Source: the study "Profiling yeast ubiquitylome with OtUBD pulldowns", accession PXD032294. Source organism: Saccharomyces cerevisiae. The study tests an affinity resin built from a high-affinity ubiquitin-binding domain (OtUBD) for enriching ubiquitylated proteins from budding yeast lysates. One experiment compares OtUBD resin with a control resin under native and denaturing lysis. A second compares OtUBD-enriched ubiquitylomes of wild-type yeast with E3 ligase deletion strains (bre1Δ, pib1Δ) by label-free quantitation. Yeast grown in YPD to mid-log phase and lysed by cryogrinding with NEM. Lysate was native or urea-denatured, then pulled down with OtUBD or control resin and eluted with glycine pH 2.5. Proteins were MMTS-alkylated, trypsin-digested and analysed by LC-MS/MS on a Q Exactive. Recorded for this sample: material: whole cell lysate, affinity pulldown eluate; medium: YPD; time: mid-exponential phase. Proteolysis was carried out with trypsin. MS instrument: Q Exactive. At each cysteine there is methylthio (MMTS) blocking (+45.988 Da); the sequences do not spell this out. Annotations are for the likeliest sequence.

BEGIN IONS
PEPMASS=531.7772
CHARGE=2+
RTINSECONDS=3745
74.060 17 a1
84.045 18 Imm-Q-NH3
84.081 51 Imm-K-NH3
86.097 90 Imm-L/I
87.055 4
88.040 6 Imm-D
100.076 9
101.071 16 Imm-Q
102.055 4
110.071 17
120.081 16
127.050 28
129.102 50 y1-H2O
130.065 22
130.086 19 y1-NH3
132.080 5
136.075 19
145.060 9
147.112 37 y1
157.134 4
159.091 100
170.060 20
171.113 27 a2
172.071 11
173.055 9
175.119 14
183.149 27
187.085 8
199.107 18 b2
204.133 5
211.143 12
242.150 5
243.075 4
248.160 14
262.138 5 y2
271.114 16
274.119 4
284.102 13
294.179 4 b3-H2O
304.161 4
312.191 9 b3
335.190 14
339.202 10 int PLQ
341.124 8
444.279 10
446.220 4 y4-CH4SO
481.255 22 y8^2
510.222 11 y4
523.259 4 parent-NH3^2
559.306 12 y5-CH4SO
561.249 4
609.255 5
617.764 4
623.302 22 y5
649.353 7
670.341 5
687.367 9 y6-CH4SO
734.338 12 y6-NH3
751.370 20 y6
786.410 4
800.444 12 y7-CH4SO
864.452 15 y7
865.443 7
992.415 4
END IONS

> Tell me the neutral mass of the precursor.
By the relation M = (m/z − 1.00728) × 2, M is 1061.540 Da.

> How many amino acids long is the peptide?
Residues: 9.

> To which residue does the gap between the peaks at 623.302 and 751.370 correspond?
The residue mass of glutamine (Q) is 128.059, which matches the gap of 128.068.

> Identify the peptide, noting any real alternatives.
TPLQLTM[+15.9949]DK
Estimated confidence: 0.99

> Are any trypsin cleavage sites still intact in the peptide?
Missed sites: 0.

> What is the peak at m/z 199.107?
The peak at m/z 199.107 is the ion b2, which here means the first 2 residues (TP), charge 1+.